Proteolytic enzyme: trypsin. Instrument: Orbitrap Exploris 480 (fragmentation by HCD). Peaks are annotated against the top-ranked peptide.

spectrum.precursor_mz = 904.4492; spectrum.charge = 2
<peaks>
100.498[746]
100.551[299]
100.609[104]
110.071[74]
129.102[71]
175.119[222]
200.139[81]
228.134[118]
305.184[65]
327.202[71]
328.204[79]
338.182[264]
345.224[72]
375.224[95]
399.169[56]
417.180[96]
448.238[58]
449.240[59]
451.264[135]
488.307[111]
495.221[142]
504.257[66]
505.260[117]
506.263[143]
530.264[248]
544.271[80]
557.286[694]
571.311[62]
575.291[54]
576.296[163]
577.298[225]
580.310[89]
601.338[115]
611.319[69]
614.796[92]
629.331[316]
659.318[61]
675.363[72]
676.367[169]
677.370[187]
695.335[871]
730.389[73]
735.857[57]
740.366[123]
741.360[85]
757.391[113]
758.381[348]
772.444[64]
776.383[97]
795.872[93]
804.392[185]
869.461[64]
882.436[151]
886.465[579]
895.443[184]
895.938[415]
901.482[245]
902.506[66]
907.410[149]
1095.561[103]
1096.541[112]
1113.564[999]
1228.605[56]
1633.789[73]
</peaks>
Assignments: 175.12: y1, 345.22: y3, 772.44: y7, 901.48: y8, 1113.56: y10, 557.29: y10++, 1228.61: y11, 614.80: y11++, 735.86: y13++, 804.39: y14++, 338.18: b3, 451.26: b4, 580.31: b5, 695.34: b6, 907.41: b8, 1633.79: b15, 1095.56: y10-H2O, 1096.54: y10-NH3, 795.87: y14-NH3++, 895.44: parent-H2O++, 895.94: parent-NH3++, 495.22: int(HIED), 110.07: H immonium
Shortlist: {"TVHIEDPDEAAREAVR": 0.99}
Calculated mass: 1806.8860 Da
Error: -1.2 ppm
Share of listed intensity explained: 48%
Bond coverage: 9 of 15
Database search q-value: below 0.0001
Order not shown by the fragments: T1-V2, P7-D8, A10-E13, A14-V15